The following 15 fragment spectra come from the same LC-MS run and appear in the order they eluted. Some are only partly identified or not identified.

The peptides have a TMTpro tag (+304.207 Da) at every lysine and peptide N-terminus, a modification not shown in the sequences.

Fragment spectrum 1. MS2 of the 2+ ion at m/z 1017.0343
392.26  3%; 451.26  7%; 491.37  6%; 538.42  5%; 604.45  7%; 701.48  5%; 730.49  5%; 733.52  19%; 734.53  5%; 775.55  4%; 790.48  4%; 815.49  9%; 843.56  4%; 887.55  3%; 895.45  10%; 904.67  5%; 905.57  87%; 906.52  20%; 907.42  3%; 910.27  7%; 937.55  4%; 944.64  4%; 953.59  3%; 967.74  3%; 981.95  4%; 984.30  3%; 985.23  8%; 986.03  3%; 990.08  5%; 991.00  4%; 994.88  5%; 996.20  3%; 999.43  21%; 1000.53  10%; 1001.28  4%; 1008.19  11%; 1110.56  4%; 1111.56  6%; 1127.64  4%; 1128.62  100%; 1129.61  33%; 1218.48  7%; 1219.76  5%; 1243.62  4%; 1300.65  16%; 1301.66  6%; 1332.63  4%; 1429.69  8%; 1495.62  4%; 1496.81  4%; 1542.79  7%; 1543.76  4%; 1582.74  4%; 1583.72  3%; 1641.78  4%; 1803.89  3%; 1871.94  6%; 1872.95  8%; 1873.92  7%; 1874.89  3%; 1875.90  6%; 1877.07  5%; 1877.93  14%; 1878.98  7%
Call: SVLEGDPSENYSK
Assignment confidence: 0.99
Not ruled out: none
Peak assignments:
y1: 451.26
y2: 538.42
y3: 701.48
y4: 815.49
y5: 944.64
y7: 1128.62
y8: 1243.62
y9: 1300.65
y10: 1429.69
y11: 1542.79
y12: 1641.78
b1: 392.26
b2: 491.37
b3: 604.45
b4: 733.52
b5: 790.48
b6: 905.57
b10: 1332.63
b11: 1495.62
b12: 1582.74
y7-18: 1110.56
y7-17: 1111.56
b6-18: 887.55
prec-18^2+: 1008.19
b4 13C: 734.53
b6 13C: 906.52
y7 13C: 1129.61
y9 13C: 1301.66
b11 13C: 1496.81
y11 13C: 1543.76
b12 13C: 1583.72

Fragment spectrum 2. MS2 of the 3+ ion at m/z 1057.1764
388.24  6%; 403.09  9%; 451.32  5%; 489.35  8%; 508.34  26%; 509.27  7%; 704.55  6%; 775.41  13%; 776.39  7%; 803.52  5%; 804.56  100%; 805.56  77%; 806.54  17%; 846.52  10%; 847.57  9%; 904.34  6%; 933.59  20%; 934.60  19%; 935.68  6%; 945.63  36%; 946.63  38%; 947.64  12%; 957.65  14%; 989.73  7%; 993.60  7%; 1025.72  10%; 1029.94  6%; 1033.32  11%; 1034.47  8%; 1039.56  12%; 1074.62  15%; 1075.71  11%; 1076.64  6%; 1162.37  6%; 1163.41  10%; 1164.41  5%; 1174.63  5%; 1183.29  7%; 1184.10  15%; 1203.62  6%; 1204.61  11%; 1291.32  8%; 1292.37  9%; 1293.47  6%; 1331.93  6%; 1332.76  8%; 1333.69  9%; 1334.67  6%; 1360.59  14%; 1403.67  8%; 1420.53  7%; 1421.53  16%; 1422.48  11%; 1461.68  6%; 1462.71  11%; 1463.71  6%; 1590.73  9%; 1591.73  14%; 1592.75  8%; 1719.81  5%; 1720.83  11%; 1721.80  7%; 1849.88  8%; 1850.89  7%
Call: ALSQAAVEEEEEEEEEEEPAQGK selected as M+1
Assignment confidence: 0.55
Not ruled out: ALSQAAVEEEEEEEEEEEPAQ[+0.9840]GK [0.20]; none of these [0.25]
Peak assignments under the best match:
y1: 451.32
y2: 508.34
y5: 804.56
y5^2+: 403.09
y6: 933.59
y17^2+: 1162.37
b2: 489.35
b4: 704.55
b5: 775.41
b5^2+: 388.24
b6: 846.52
b7: 945.63
b8: 1074.62
b9: 1203.62
b10: 1332.76
b11: 1461.68
b12: 1590.73
b13: 1719.81
b15^2+: 989.73
b18^2+: 1183.29
y2 13C: 509.27
b5 13C: 776.39
b8 13C: 1075.71

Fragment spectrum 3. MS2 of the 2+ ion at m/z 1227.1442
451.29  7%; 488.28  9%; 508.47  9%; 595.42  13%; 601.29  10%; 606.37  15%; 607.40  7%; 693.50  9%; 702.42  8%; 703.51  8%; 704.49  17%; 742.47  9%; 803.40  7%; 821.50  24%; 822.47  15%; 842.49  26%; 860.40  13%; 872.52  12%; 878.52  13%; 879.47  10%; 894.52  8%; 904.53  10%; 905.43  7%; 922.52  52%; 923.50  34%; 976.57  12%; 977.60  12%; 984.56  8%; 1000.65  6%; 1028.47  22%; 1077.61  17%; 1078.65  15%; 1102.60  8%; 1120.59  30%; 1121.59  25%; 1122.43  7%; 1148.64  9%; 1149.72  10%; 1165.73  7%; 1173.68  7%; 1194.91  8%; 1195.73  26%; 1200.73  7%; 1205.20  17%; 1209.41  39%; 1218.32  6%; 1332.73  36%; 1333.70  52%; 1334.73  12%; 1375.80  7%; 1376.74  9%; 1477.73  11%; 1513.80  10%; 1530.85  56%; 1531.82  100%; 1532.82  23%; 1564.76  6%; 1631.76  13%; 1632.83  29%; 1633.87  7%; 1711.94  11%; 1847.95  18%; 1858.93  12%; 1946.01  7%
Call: not identified

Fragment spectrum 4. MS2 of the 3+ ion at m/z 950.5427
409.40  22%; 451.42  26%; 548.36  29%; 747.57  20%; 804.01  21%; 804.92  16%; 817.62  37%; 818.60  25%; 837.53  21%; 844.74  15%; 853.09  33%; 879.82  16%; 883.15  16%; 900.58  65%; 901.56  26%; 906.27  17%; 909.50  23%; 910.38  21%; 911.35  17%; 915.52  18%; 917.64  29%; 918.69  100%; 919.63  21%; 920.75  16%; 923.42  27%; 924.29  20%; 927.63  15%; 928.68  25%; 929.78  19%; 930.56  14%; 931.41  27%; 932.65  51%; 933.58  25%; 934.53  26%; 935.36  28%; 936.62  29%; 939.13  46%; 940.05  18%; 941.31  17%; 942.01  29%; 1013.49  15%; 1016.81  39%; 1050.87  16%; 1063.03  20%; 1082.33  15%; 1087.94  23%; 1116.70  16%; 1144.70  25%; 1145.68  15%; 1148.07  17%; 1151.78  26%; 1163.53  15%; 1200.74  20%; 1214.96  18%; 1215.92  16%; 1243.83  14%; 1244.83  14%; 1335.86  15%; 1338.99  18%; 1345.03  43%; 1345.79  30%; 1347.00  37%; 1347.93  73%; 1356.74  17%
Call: GYSLVSGGTDN[+0.9840]HLVLVDLRPK
Assignment confidence: 0.85
Not ruled out: GYSLVSGGTDNHLVLVDLRPK selected as M+1 [0.10]
A deamidated peptide is hard to tell from a heavier isotope of the unmodified one.
Peak assignments under the best match:
y1: 451.42
y2: 548.36
y4: 817.62
y4^2+: 409.40
y5: 932.65
y7: 1144.70
y8: 1243.83
y14^2+: 942.01
y17^2+: 1063.03
y19^2+: 1163.53
b13^2+: 804.01
b17^2+: 1016.81
b19^2+: 1151.78
b12^2+ or y10^2+: 747.57
b11 or y9: 1356.74
y4 13C: 818.60
y5 13C: 933.58
y7 13C: 1145.68

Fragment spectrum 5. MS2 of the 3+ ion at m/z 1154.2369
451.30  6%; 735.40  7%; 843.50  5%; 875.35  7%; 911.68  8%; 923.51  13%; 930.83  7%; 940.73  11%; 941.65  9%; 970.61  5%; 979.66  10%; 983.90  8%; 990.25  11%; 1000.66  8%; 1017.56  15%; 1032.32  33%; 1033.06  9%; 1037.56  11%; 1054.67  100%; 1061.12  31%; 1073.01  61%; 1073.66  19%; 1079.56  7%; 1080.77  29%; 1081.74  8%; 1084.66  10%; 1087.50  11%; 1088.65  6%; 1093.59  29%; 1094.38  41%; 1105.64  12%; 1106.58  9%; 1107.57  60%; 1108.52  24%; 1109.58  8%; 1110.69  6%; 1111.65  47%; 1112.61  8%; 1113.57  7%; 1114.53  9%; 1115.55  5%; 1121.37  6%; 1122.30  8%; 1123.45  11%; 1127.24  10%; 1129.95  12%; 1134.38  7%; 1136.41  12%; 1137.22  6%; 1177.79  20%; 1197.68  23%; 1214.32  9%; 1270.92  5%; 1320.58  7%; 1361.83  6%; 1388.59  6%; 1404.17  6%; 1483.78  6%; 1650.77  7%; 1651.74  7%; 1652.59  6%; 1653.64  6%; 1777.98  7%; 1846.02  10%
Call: YGPQYGHPPPPPPPPEYGPHADSPVLMVY
Assignment confidence: 0.65
Not ruled out: none of these [0.35]
Peak assignments:
y8: 923.51
y18^2+: 983.90
y19^2+: 1032.32
y20^2+: 1080.77
y22^2+: 1177.79
b6: 970.61
b7: 1107.57
b26^3+: 1017.56
b27^3+: 1061.12
b28^3+: 1094.38
b23-18^2+: 1361.83
y27^3+ or b25^3+: 979.66
b7 13C: 1108.52

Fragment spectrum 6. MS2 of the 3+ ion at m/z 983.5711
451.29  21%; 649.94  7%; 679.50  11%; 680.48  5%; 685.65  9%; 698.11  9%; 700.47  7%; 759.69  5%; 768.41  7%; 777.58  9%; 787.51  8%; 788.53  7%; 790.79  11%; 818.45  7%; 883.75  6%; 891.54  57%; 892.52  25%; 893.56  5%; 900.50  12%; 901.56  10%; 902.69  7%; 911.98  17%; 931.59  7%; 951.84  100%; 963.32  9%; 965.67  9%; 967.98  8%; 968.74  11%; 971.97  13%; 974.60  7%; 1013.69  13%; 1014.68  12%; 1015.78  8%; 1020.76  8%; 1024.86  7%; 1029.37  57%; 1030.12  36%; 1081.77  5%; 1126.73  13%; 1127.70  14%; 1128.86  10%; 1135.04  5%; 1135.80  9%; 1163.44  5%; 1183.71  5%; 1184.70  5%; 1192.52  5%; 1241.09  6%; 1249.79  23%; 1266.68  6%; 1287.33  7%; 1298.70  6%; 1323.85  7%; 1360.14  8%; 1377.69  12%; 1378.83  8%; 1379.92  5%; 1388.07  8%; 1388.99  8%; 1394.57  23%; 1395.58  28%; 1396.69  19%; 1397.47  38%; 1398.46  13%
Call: ATFYLLIGN[+0.9840]ANAAKPDLDK
Assignment confidence: 0.90
Not ruled out: ATFYLLIGNAN[+0.9840]AAKPDLDK [0.05]
Positional isomers that this scan does not fully resolve.
Peak assignments under the best match:
y1: 451.29
y3: 679.50
y5: 891.54
y6: 1323.85
y7^2+: 698.11
y9^2+: 790.79
y11^2+: 883.75
y12^2+: 911.98
y13^2+: 968.74
y15^2+: 1081.77
y16^2+: 1163.44
y18^2+: 1287.33
b4: 787.51
b5: 900.50
b6: 1013.69
b7: 1126.73
b8: 1183.71
b9: 1298.70
b9^2+: 649.94
b10^2+: 685.65
b14^2+: 1029.37
b16^2+: 1135.80
b18^2+: 1249.79
b14-18^2+: 1020.76
y3 13C: 680.48
y5 13C: 892.52

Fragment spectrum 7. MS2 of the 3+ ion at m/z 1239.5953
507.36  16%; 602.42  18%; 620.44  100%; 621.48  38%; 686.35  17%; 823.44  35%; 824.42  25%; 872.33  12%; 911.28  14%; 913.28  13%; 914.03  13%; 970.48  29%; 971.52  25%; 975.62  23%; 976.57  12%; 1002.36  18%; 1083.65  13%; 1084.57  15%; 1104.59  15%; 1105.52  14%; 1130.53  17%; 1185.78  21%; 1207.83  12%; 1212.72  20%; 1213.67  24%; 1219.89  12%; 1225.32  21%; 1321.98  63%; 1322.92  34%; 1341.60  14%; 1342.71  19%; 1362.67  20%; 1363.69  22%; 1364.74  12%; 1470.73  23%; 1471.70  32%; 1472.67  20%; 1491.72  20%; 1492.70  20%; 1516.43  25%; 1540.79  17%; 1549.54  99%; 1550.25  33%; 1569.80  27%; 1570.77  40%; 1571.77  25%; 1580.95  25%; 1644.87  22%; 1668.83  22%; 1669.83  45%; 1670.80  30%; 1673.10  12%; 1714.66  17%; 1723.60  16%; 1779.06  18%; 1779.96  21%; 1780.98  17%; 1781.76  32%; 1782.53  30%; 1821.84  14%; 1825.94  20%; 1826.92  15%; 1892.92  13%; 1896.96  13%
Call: not identified

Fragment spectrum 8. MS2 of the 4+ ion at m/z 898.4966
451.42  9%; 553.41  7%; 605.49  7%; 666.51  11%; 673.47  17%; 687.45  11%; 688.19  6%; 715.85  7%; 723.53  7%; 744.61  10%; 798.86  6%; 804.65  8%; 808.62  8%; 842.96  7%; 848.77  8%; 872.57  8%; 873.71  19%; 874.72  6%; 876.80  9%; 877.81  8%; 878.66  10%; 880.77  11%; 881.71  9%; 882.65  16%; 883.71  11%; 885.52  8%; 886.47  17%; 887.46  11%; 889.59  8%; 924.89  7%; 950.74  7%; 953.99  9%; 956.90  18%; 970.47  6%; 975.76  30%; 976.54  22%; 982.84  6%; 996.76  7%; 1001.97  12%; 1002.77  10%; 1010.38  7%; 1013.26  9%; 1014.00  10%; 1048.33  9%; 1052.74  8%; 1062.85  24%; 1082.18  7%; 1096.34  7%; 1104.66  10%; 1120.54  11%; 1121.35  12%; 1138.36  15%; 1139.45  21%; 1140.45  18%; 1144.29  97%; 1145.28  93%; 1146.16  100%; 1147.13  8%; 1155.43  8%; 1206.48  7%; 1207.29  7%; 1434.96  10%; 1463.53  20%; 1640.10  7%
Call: TFIGPGGNMPGYLRPETAQGIFLNFKR selected as M+1
Assignment confidence: 0.60
Not ruled out: TFIGPGGNMPGYLRPETAQGIFLN[+0.9840]FKR [0.10]; TFIGPGGNMPGYLRPETAQ[+0.9840]GIFLNFKR [0.10]; none of these [0.20]
Peak assignments under the best match:
y18^2+: 1206.48
y18^3+: 804.65
y20^3+: 886.47
y23^3+: 956.90
y24^3+: 975.76
y25^3+: 1013.26
b2: 553.41
b3: 666.51
b4: 723.53
b16^2+: 996.76
b19^2+: 1146.16
b26^3+: 1139.45

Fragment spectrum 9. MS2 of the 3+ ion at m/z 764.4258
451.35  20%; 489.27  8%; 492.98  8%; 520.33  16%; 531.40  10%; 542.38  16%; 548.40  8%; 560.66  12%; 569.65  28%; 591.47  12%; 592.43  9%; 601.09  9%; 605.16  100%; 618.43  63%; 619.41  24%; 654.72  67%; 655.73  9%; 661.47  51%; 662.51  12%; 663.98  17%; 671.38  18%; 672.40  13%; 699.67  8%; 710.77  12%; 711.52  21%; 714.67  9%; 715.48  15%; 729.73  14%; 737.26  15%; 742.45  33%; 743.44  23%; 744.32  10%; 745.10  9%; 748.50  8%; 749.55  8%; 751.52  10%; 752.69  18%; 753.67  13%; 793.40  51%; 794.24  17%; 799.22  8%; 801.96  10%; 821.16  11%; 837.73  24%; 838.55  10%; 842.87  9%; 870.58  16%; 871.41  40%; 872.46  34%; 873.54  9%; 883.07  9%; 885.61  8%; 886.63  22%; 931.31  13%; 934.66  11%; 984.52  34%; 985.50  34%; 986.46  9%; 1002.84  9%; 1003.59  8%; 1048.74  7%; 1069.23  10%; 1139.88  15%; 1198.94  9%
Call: AIEPPPLDAVIEAEH[+15.9949]TLR
Assignment confidence: 0.70
Not ruled out: none of these [0.30]
Peak assignments:
y4: 542.38
y5: 671.38
y6: 742.45
y7: 871.41
y8: 984.52
y8^2+: 492.98
y15^2+: 837.73
b2: 489.27
b3: 618.43
b4: 715.48
b9^2+: 605.16
b10^2+: 654.72
b16^2+: 1002.84
b3 13C: 619.41

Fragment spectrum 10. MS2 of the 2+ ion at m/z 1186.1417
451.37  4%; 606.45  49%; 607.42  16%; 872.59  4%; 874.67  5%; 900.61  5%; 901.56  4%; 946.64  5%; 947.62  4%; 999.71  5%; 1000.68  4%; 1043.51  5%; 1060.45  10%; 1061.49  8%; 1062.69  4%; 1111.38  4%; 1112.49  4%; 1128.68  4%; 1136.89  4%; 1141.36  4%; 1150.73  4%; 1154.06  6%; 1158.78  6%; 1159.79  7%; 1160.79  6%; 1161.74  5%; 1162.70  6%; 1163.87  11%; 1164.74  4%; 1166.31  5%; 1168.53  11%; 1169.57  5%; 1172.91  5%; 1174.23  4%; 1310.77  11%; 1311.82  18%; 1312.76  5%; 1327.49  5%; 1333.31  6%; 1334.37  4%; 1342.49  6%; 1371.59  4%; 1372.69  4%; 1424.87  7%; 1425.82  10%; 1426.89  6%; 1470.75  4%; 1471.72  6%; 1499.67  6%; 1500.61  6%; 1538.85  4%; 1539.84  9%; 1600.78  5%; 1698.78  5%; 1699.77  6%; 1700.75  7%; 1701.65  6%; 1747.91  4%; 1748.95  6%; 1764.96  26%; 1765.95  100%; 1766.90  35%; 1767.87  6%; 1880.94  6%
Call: SVDPEN[+0.9840]NPTLVEVLEGVVR
Assignment confidence: 0.40
Not ruled out: SVDPENN[+0.9840]PTLVEVLEGVVR [0.35]; none of these [0.25]
Positional isomers that this scan does not fully resolve.
Peak assignments under the best match:
y8: 900.61
y9: 999.71
y12: 1310.77
y13: 1424.87
y14: 1539.84
y16: 1765.95
y17: 1880.94
b3: 606.45
b7: 1061.49
b10: 1372.69
b11: 1471.72
b12: 1600.78
y16-18: 1747.91
y16-17: 1748.95
b7-18: 1043.51
y9 13C: 1000.68
y16 13C: 1766.90

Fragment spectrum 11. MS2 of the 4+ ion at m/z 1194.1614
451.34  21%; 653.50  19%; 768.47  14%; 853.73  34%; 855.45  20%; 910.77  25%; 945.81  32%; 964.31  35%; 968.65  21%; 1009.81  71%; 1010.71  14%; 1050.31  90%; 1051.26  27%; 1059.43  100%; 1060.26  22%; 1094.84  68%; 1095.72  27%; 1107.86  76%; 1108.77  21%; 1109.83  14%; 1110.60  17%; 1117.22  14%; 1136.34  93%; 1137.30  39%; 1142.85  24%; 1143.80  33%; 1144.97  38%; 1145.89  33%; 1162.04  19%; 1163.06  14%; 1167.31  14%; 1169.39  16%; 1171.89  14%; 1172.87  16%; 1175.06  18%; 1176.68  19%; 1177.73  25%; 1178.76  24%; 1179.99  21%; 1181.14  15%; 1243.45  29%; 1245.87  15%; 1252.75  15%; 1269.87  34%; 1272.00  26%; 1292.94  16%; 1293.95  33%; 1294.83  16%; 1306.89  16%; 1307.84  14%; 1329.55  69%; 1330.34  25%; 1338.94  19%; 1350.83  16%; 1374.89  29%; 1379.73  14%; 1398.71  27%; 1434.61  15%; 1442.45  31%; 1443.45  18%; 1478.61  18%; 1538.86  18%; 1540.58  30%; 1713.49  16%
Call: QSKPVTTPEEIAQVATISAN[+0.9840]GDKEIGNIISDAMK
Assignment confidence: 0.70
Not ruled out: QSKPVTTPEEIAQ[+0.9840]VATISANGDKEIGNIISDAMK [0.05]; none of these [0.25]
Positional isomers that this scan does not fully resolve.
Peak assignments under the best match:
y1: 451.34
y3: 653.50
y4: 768.47
y5: 855.45
y6: 968.65
y9: 1252.75
y12^2+: 964.31
y14^2+: 1050.31
y15^2+: 1107.86
y18^2+: 1243.45
y19^2+: 1293.95
y20^2+: 1329.55
y23^2+: 1478.61
b7: 1350.83
b10^2+: 853.73
b12^2+: 945.81
b13^2+: 1009.81
b14^2+: 1059.43
b15^2+: 1094.84
b16^2+: 1144.97
y8-18 or y17-18^2+: 1177.73

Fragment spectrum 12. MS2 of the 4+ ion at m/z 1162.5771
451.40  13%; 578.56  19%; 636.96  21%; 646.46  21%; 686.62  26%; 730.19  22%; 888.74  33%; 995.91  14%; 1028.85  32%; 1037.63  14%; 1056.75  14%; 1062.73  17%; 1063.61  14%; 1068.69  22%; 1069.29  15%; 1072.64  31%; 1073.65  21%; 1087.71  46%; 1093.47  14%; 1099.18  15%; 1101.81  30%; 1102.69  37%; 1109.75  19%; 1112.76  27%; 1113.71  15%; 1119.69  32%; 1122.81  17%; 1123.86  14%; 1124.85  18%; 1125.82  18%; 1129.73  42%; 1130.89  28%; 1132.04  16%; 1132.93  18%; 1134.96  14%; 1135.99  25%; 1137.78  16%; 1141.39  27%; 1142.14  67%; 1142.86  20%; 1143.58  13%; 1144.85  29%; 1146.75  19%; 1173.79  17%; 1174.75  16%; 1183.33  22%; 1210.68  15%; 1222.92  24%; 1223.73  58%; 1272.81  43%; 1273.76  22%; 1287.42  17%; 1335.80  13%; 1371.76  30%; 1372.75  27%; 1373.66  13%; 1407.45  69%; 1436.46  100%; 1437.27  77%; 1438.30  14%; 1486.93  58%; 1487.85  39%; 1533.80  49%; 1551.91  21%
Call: VLEPSETLVVSSETPTEVYPEPSTSTTM[+15.9949]DFPESSAIEALR selected as M+1
Assignment confidence: 0.30
Not ruled out: none of these [0.70]
Peak assignments:
y10: 1072.64
y19^2+: 1028.85
y20^2+: 1093.47
y26^2+: 1436.46
y27^2+: 1486.93
b3: 646.46
b8: 1173.79
b10: 1371.76
b14^2+: 888.74
b21-18^2+: 1287.42
b22-18^2+: 1335.80
b20-18^2+ or y22^2+: 1222.92
b9 or y23^2+: 1272.81
y10 13C: 1073.65
b8 13C: 1174.75
b10 13C: 1372.75

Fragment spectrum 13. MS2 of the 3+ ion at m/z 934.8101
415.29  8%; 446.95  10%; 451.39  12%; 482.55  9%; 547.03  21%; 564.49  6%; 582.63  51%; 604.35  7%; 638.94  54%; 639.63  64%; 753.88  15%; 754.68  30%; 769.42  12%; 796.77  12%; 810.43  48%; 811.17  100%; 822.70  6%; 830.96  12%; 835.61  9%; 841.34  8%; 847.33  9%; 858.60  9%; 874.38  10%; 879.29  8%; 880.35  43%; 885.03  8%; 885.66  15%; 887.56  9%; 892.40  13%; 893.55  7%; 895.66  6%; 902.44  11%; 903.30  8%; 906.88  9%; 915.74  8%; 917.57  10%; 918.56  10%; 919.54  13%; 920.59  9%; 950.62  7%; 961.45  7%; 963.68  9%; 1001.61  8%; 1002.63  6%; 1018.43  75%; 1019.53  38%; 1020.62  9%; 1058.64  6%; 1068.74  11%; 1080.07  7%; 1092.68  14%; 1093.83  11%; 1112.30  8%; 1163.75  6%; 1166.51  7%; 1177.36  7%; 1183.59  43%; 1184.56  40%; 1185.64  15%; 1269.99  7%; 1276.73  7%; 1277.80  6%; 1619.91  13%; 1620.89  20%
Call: QFLQAAEAIDDIPFGITSNSDVF
Assignment confidence: 0.90
Not ruled out: none
Peak assignments:
y7: 769.42
y11: 1183.59
b5^2+: 446.95
b6: 963.68
b6^2+: 482.55
b7: 1092.68
b7^2+: 547.03
b8: 1163.75
b8^2+: 582.63
b9: 1276.73
b9^2+: 638.94
b11^2+: 753.88
b12: 1619.91
b12^2+: 810.43
b21^2+: 1269.99
y11-17: 1166.51
b7 13C: 1093.83
y11 13C: 1184.56
b9 13C: 1277.80

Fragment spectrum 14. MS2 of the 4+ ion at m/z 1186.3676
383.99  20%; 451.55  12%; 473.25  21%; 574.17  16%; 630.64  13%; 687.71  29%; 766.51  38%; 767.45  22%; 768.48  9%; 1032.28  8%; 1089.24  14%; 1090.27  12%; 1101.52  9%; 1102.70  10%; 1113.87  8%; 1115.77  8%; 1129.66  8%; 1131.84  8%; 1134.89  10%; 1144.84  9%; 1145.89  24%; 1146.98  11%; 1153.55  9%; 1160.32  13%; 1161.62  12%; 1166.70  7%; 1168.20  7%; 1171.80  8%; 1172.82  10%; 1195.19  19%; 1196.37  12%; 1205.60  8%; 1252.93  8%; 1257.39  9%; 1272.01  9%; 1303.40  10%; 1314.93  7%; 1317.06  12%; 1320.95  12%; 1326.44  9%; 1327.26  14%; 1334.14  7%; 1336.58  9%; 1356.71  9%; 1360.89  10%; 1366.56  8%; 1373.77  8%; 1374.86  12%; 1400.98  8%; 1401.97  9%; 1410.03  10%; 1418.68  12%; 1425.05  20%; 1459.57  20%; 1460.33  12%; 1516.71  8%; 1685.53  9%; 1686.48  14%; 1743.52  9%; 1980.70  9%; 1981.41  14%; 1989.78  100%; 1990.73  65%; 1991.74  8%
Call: THLYTLILNPDN[+0.9840]SFEILVDQSVVNSGNLLNDMTPPVNPSR
Assignment confidence: 0.40
Not ruled out: THLYTLILN[+0.9840]PDNSFEILVDQSVVNSGNLLNDMTPPVNPSR [0.30]; none of these [0.30]
Positional isomers that this scan does not fully resolve.
Peak assignments under the best match:
y4: 473.25
y7: 766.51
y7^2+: 383.99
y31^2+: 1685.53
b7^2+: 574.17
b8^2+: 630.64
b9: 1373.77
b9^2+: 687.71
b16^2+: 1089.24
b17^2+: 1145.89
b18^2+: 1195.19
b19^2+: 1252.93
b20^2+: 1317.06
b22^2+: 1410.03
b23^2+: 1459.57
b24^2+: 1516.71
b7-17: 1129.66
b9-17: 1356.71
b22-18^2+: 1400.98
y7 13C: 767.45

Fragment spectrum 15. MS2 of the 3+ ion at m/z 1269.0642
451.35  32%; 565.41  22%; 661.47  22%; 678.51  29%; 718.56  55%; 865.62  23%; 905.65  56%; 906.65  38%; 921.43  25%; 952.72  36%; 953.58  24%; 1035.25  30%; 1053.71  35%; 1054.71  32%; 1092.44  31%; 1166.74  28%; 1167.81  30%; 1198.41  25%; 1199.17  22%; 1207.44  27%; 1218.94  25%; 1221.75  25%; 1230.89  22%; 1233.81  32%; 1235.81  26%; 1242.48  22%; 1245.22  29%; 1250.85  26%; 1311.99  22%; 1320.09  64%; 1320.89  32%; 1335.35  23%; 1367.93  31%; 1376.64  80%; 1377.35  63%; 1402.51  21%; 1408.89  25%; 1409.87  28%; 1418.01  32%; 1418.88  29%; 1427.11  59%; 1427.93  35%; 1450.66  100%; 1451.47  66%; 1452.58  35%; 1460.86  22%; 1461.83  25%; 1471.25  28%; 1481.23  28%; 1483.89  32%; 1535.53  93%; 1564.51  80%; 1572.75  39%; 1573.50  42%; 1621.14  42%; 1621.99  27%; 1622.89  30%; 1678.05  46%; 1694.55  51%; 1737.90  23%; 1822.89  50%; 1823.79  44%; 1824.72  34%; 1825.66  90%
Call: LFIGGLPNYLN[+0.9840]DDQVKELLTSFGPLK
Assignment confidence: 0.40
Not ruled out: LFIGGLPNYLNDDQ[+0.9840]VKELLTSFGPLK [0.35]; LFIGGLPN[+0.9840]YLNDDQVKELLTSFGPLK [0.15]
Positional isomers that this scan does not fully resolve.
Peak assignments under the best match:
y1: 451.35
y3: 661.47
y4: 718.56
y5: 865.62
y6: 952.72
y7: 1053.71
y8: 1166.74
y10: 1408.89
y11^2+: 921.43
y14^2+: 1092.44
y16^2+: 1207.44
y19^2+: 1402.51
y20^2+: 1450.66
y23^2+: 1564.51
y24^2+: 1621.14
y25^2+: 1694.55
b2: 565.41
b3: 678.51
b6: 905.65
b12: 1622.89
b13: 1737.90
b18^2+: 1320.09
b19^2+: 1376.64
b21^2+: 1471.25
b23^2+: 1572.75
b25^2+: 1678.05
y16-18^2+: 1198.41
b21-18^2+: 1461.83
b6 13C: 906.65
y6 13C: 953.58

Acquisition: In terms of species, the sample is from Homo sapiens. Trypsin digestion with RapiGest, TMTpro 16plex labelling, C18 SPE, Accucore150 column 180 min gradient, Orbitrap Fusion Lumos, MS3 TMT with real-time search. The digestion used trypsin. Fragmentation was carried out by CID, with Orbitrap Fusion Lumos as the instrument. MS2 resolution: low (0.5 m/z tolerance).